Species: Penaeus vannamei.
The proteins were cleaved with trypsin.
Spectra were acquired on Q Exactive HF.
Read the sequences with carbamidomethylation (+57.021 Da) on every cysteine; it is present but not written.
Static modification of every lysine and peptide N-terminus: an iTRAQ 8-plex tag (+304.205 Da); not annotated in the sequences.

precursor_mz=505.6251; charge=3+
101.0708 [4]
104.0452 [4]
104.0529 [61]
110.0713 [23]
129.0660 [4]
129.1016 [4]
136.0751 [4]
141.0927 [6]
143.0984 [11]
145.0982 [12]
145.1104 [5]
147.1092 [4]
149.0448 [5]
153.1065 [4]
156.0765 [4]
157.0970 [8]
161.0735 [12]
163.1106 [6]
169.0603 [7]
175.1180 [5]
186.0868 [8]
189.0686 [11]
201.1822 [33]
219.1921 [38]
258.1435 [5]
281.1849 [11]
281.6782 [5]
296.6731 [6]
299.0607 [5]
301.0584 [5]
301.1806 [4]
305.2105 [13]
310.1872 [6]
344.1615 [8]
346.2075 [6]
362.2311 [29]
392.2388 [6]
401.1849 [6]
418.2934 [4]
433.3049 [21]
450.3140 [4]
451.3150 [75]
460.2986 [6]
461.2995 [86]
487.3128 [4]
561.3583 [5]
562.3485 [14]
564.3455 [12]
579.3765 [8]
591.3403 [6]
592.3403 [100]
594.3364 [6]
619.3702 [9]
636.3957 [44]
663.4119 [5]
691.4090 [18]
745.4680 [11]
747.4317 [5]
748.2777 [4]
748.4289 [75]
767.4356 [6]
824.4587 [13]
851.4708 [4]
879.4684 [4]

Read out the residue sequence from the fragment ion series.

The precursor appears at m/z 505.6251 with charge 3+; its neutral mass is 1513.853 Da.

y ions in order from the C-terminus, measured from water plus a proton (19.018):
y1 451.3150: +432.2972 = K(+304.21)
y2 579.3765: +128.0615 = Q
y3 636.3957: +57.0192 = G
y4 767.4356: +131.0399 = M
y5 824.4587: +57.0231 = G
Gap between the last y ion and the whole peptide (MH+): 690.40 = unidentified residues

From the N-terminus, the b series, with one proton (1.007) as its origin:
b1 362.2311: +361.2238 = G with the terminal +304.21
b2 461.2995: +99.0684 = V
b3 592.3403: +131.0408 = M
b4 691.4090: +99.0687 = V
b5 748.4289: +57.0199 = G
b6 879.4684: +131.0395 = M
Taking water and the last b ion from MH+ leaves 617.38 = unidentified residues

Peptide match GVMVGMGQK; calc. mass 1513.857 Da.

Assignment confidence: secure
Fragment matches: y1+ 451.3150; y2+ 579.3765; y3+ 636.3957; y4+ 767.4356; y5+ 824.4587; b1+ 362.2311; b2+ 461.2995; b3+ 592.3403; b4+ 691.4090; b5+ 748.4289; b6+ 879.4684; y2-NH3+ 562.3485; y2-NH3++ 281.6782; y3-NH3+ 619.3702; y3-NH3++ 310.1872; a2+ 433.3049; a3+ 564.3455; a4+ 663.4119; a6+ 851.4708; int VG-CO 129.1016; int VG 157.0970; int GM-CO 161.0735; int GQ 186.0868; int GM 189.0686; imm(Q) 101.0708; imm(M) 104.0529; intact tag 305.2105